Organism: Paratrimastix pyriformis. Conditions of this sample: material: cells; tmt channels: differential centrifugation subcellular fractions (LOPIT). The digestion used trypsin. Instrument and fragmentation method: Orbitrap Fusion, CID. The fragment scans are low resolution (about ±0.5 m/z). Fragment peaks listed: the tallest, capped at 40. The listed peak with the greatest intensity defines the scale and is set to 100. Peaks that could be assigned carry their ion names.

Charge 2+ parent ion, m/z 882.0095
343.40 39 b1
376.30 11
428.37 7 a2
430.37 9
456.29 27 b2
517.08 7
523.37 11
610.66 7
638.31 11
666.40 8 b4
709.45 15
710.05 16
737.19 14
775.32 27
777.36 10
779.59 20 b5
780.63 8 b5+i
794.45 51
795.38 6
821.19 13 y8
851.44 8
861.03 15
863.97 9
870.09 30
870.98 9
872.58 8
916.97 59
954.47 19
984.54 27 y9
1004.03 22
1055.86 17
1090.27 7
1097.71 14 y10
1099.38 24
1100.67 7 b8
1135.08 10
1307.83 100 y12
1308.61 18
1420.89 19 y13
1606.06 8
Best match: [+229.1629]-LLPLLYSAAMQSAR
Posterior probability: 0.90
Mods: a TMT 6/10/11-plex tag on the N-terminus
Calculated monoisotopic mass: 1762.0014 Da
Error: +1.7 ppm
Explained intensity: 39%
Protein: Alpha-glucosidase 2 (PAPYR_2703, A0ABQ8UNW1)
Protein positions: 611-624
Neutral mass: 1762.004 Da